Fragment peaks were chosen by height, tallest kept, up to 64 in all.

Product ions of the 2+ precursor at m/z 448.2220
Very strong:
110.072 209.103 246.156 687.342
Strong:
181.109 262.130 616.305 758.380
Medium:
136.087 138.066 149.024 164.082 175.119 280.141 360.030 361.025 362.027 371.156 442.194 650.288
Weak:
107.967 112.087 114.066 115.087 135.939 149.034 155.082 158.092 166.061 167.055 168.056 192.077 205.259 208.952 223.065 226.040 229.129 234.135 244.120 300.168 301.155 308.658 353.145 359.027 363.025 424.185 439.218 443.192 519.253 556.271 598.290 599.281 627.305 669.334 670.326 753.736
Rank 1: HAAPGTDAR, probability 0.99
PTMs: none
Mass error: -1.5 ppm
Matched intensity: 86%
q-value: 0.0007
Source protein: Iron binding protein (C7S16_0078, A0AAW9CU19)
Residues: 230-238
Measured neutral mass: 894.429 Da
Stretches of unproven order: G5-D7
Marked peaks: {"immonium H": 110.072, "immonium R-NH3": 112.087, "internal PG": 155.082, "y1-NH3": 158.092, "y1": 175.119, "a2": 181.109, "b2": 209.103, "y2-NH3": 229.129, "y2": 246.156, "b3-H2O": 262.130, "b3": 280.141, "y6^2": 308.658, "internal PGTD": 371.156, "precursor-H2O^2": 439.218, "internal PGTDA": 442.194, "y5": 519.253, "y6-H2O": 598.290, "y6-NH3": 599.281, "y6": 616.305, "b7": 650.288, "y7-H2O": 669.334, "y7": 687.342, "y8": 758.380}

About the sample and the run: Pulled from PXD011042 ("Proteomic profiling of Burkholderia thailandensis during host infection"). Organisms in this study: Homo sapiens and Burkholderia thailandensis. Recorded for this sample: extract: total lysate (input); fraction: gel band 9. Proteolytic enzyme: trypsin. Spectrometer: Q Exactive.